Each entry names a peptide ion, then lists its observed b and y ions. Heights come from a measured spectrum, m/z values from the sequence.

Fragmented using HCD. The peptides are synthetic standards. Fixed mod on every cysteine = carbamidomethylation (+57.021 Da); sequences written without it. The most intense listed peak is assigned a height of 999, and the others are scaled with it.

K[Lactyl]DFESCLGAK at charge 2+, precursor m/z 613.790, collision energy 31
147.113 Th, 999 y1
218.150 Th, 160 y2
275.171 Th, 134 y3
316.150 Th, 214 b2
340.150 Th, 8 b5(2+)
382.684 Th, 15 y7(2+)
388.255 Th, 64 y4
463.219 Th, 44 b3
592.261 Th, 12 b4
635.318 Th, 411 y6
679.293 Th, 40 b5

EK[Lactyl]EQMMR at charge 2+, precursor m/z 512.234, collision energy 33
175.119 Th, 314 y1
306.159 Th, 241 y2
330.166 Th, 72 b2
437.200 Th, 349 y3
447.712 Th, 45 y6(2+)
459.209 Th, 11 b3
565.258 Th, 417 y4
587.267 Th, 14 b4
694.301 Th, 999 y5
894.417 Th, 55 y6

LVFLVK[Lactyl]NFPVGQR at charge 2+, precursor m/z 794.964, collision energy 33
175.119 Th, 259 y1
213.160 Th, 488 b2
303.178 Th, 34 y2
360.199 Th, 155 y3
360.228 Th, 573 b3
459.267 Th, 44 y4
473.312 Th, 193 b4
556.320 Th, 587 y5
558.812 Th, 24 y9(2+)
572.381 Th, 55 b5
703.389 Th, 292 y6
817.432 Th, 616 y7
1017.548 Th, 999 y8
1116.616 Th, 702 y9
1229.700 Th, 331 y10
1376.769 Th, 229 y11

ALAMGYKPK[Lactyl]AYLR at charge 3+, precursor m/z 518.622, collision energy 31
175.119 Th, 167 y1
185.128 Th, 829 b2
256.166 Th, 282 b3
288.203 Th, 33 y2
368.197 Th, 3 b7(2+)
387.206 Th, 12 b4
410.240 Th, 151 y6(2+)
444.228 Th, 1 b5
451.266 Th, 32 y3
474.287 Th, 223 y7(2+)
522.303 Th, 40 y4
555.819 Th, 40 y8(2+)
584.330 Th, 399 y9(2+)
607.291 Th, 7 b6
649.850 Th, 430 y10(2+)
685.368 Th, 854 y11(2+)
722.420 Th, 32 y5
741.911 Th, 24 y12(2+)
819.472 Th, 999 y6
832.439 Th, 5 b8
947.567 Th, 110 y7
1110.631 Th, 32 y8
1167.652 Th, 58 y9

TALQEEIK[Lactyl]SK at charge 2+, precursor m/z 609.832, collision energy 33
147.113 Th, 116 y1
173.092 Th, 827 b2
234.145 Th, 246 y2
286.176 Th, 146 b3
414.235 Th, 56 b4
434.261 Th, 557 y3
467.248 Th, 70 y7(2+)
523.790 Th, 39 y8(2+)
543.277 Th, 13 b5
547.345 Th, 288 y4
672.320 Th, 27 b6
676.388 Th, 341 y5
805.430 Th, 999 y6
933.489 Th, 603 y7
1046.573 Th, 443 y8
1117.610 Th, 32 y9